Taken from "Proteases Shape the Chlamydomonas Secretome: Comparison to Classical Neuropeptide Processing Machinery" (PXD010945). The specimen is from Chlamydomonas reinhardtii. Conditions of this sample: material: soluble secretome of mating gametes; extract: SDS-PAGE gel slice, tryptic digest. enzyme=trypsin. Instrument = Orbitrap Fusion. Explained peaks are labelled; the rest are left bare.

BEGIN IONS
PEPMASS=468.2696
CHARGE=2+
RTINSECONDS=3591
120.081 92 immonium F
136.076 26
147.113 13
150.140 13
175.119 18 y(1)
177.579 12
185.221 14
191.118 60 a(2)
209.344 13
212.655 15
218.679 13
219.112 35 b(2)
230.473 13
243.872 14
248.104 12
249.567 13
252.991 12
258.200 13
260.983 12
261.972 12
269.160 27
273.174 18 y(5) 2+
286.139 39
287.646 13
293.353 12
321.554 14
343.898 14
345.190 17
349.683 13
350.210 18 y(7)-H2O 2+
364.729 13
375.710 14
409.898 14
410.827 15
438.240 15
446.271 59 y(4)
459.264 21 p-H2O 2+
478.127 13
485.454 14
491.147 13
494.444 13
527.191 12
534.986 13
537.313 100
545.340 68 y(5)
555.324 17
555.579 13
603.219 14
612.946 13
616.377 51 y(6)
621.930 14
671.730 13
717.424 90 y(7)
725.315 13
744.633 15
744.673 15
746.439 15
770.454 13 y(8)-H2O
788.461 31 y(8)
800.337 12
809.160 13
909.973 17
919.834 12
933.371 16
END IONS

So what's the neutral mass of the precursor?
Computed: 934.525 Da. Method: (m/z − 1.00728) × 2.

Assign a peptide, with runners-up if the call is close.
{"FATAVASLR": 0.99}

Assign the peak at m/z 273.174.
What appears at m/z 273.174 is y(5) 2+, namely the last 5 residues (VASLR), charge 2+.